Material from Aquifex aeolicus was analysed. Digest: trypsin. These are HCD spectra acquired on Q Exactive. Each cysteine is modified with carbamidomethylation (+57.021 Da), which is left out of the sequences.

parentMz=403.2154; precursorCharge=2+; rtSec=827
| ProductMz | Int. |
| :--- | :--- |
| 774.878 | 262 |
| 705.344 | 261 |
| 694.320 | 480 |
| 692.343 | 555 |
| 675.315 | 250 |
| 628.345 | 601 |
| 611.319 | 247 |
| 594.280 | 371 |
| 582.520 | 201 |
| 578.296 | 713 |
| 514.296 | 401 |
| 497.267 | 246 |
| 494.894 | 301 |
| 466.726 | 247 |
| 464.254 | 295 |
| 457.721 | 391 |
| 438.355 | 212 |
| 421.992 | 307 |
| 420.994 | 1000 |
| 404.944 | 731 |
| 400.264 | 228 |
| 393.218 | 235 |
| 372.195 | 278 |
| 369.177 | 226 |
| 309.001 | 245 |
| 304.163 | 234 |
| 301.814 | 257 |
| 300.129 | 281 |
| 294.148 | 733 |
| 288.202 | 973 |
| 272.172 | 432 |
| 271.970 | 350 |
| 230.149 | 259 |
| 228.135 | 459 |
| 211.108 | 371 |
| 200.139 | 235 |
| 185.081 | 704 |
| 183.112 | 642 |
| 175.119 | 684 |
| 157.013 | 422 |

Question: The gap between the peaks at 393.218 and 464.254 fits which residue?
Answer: A gap of 71.036 fits alanine (A), residue mass 71.037.

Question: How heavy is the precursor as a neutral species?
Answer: The value is 804.416 Da, the product of (m/z − 1.00728) and 2.

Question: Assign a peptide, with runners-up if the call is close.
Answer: LNNAVM[Oxidation]K (confident)

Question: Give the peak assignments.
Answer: 200.139 (a2); 211.108 (b2-NH3); 228.135 (b2); 230.149 (y2-CH4SO); 294.148 (y2); 300.129 (int(NNA)); 393.218 (y3); 464.254 (y4); 514.296 (y5-CH4SO); 578.296 (y5); 628.345 (y6-CH4SO); 675.315 (y6-NH3); 692.343 (y6)

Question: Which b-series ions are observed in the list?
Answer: b2.

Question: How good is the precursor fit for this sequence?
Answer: The computed m/z is 403.2155; the error is therefore -0.2 ppm.

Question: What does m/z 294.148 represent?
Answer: The ion y2 accounts for m/z 294.148: the last 2 residues (MK), charge 1+.

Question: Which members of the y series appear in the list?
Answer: y2, y3, y4, y5 and y6.